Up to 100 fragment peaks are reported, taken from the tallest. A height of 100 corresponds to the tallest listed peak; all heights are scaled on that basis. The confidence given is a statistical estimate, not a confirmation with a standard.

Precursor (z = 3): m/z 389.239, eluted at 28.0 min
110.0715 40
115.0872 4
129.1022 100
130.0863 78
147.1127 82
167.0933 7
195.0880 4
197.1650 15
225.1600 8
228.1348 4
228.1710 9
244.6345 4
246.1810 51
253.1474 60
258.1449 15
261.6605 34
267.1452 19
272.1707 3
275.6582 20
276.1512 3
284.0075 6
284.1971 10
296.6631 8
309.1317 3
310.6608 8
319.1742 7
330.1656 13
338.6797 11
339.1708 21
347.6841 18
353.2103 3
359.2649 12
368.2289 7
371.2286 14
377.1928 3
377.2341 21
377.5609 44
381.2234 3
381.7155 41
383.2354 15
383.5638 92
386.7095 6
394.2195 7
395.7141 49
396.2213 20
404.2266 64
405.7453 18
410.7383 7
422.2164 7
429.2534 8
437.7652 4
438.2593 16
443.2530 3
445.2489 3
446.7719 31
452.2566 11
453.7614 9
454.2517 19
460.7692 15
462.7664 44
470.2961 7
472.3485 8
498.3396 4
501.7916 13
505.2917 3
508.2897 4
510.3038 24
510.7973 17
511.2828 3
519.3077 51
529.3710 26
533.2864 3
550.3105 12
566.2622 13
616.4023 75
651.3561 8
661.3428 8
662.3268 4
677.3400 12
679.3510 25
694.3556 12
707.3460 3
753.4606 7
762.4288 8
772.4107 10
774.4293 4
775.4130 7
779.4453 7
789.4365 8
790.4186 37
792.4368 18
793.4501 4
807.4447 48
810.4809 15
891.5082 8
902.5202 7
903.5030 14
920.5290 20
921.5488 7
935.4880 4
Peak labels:
mz,ion
147.1127,y1
246.1810,y2
359.2649,y3
472.3485,y4
529.3710,y5
616.4023,y6
753.4606,y7
377.2341,y7(2+)
810.4809,y8
405.7453,y8(2+)
462.7664,y9(2+)
519.3077,y10(2+)
550.3105,b5
275.6582,b5(2+)
319.1742,b6(2+)
694.3556,b7
347.6841,b7(2+)
807.4447,b8
404.2266,b8(2+)
920.5290,b9
460.7692,b9(2+)
510.3038,b10(2+)
129.1022,y1-H2O
130.0863,y1-NH3
228.1710,y2-H2O
368.2289,y7-H2O(2+)
793.4501,y8-NH3
453.7614,y9-H2O(2+)
454.2517,y9-NH3(2+)
510.7973,y10-NH3(2+)
225.1600,b2-NH3
396.2213,b4-NH3
533.2864,b5-NH3
267.1452,b5-NH3(2+)
310.6608,b6-NH3(2+)
677.3400,b7-NH3
338.6797,b7-H2O(2+)
339.1708,b7-NH3(2+)
789.4365,b8-H2O
790.4186,b8-NH3
395.7141,b8-NH3(2+)
902.5202,b9-H2O
903.5030,b9-NH3
452.2566,b9-NH3(2+)
501.7916,b10-NH3(2+)
383.2354,prec-H2O(3+)
383.5638,prec-NH3(3+)
167.0933,int. GH-CO
195.0880,int. GH
228.1348,int. LN
258.1449,int. SGL
284.1971,int. GLI
309.1317,int. NGH
371.2286,int. SGLI
422.2164,int. LNGH
110.0715,imm(H)
Plausible peptides:
#1 KLNGHSGLIVK, very high, 99%
PTMs: none
Monoisotopic mass: 1164.6979 Da
Matched intensity: 73%
Backbone bonds with an ion: 10 of 10
Species: Homo sapiens
Stretches of unproven order: none

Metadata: Source organism: Homo sapiens. Enzyme: trypsin. Tandem mass spectra were obtained by HCD.